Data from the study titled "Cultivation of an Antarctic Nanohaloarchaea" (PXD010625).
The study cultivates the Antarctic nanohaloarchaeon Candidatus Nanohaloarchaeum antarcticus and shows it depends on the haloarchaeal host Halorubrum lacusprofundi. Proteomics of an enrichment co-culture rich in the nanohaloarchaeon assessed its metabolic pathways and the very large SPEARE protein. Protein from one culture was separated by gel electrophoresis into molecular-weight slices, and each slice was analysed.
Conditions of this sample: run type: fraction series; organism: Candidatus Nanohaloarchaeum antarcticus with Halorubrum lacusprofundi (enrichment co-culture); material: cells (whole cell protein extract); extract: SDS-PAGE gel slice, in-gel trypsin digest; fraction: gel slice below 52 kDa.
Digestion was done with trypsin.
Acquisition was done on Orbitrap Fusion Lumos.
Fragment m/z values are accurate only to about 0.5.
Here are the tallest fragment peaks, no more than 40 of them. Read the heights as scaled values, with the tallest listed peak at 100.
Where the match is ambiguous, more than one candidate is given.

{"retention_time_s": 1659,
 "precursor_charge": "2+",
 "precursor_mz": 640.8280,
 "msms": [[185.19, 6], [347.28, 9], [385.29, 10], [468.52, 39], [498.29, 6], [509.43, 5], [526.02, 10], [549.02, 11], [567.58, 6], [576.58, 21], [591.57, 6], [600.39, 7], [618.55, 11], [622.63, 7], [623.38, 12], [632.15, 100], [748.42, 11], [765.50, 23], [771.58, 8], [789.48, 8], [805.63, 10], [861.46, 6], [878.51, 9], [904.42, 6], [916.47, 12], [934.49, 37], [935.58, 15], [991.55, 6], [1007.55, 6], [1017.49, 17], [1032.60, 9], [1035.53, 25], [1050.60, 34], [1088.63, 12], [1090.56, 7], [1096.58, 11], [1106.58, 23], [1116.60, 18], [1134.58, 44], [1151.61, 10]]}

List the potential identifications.
ETDGLFRDTVK
Reliability: 0.99
Lower-ranked matches: none close

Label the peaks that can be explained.
- y3, 347.28
- b4-H2O, 385.29
- y8++, 468.52
- b5-H2O, 498.29
- b9-H2O++, 509.43
- y9++, 526.02
- y10++, 576.58
- y5-H2O, 600.39
- y5, 618.55
- precursor-H2O++, 632.15
- y6-NH3, 748.42
- y6, 765.50
- y7-NH3, 861.46
- y7, 878.51
- b8-H2O, 916.47
- b8, 934.49
- y8, 935.58
- a9, 1007.55
- b9-H2O, 1017.49
- y9-H2O, 1032.60
- b9, 1035.53
- y9, 1050.60
- a10, 1106.58
- b10-H2O, 1116.60
- b10, 1134.58
- y10, 1151.61

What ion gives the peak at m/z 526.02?
For m/z 526.02, the assignment is y9++: the last 9 residues (DGLFRDTVK), charge 2+.

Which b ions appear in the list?
b8, b9 and b10.

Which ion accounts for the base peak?
For m/z 632.15, the assignment is precursor-H2O++: the whole peptide after loss of water.

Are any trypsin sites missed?
Uncut after R7; total 1.